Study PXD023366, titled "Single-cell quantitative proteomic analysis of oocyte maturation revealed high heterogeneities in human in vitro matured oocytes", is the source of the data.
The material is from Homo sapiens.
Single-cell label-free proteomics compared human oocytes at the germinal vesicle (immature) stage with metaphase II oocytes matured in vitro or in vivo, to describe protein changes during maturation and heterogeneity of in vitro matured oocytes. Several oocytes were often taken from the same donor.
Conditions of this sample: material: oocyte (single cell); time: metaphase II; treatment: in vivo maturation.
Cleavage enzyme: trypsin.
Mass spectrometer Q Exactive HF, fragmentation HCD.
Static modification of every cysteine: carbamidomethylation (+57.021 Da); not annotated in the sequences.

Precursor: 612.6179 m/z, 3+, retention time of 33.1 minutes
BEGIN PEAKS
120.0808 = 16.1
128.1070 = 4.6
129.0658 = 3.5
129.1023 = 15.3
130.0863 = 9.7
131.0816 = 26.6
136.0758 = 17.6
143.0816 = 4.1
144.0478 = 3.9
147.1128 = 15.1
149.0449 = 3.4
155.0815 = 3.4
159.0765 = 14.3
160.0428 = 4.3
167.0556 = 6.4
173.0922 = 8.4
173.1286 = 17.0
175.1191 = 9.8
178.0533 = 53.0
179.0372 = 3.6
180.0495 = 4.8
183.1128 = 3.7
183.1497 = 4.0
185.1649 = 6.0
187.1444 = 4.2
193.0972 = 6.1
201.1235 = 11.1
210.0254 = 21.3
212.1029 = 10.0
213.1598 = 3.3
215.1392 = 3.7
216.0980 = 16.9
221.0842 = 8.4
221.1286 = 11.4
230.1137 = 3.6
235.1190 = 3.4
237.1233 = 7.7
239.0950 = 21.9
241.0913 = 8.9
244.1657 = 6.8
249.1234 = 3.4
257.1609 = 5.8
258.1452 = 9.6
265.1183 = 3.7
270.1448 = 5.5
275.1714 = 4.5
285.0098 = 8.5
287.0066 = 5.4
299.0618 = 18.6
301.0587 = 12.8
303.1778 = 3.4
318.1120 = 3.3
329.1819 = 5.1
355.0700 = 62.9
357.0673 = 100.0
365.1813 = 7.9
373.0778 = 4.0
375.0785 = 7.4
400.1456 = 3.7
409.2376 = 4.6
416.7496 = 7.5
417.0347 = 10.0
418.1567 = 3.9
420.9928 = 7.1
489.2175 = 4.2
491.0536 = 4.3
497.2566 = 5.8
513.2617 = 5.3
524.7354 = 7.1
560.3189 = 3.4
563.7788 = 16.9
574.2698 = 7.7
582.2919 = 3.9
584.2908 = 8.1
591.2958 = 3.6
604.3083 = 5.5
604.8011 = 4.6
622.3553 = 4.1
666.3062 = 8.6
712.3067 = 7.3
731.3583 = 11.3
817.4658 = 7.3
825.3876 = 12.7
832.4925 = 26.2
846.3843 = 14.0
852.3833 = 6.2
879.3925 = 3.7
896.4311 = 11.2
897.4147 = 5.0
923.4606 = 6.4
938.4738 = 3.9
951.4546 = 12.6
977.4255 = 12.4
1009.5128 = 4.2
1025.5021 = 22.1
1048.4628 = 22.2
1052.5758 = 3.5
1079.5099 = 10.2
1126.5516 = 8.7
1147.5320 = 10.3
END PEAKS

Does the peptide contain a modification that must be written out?
The answer is no.

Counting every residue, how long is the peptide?
Number of residues: 18.

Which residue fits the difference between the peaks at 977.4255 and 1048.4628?
For a gap of 71.0373, the match is alanine (A), with residue mass 71.0371.

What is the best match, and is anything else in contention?
SASDNTLVAMDFSGHAGR, 0.99

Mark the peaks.
ion	m/z
a2	131.0816
y10	1048.4628
F immonium	120.0808
b2	159.0765
y8	846.3843
y9	977.4255
y7	731.3583
y11	1147.5320
y1	175.1191
y6	584.2908
y11 2+	574.2698
y10 2+	524.7354
y5	497.2566
y9 2+	489.2175
y3	303.1778

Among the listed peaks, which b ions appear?
b2.

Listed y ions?
y1, y3, y5, y6, y7, y8, y9, y10 and y11.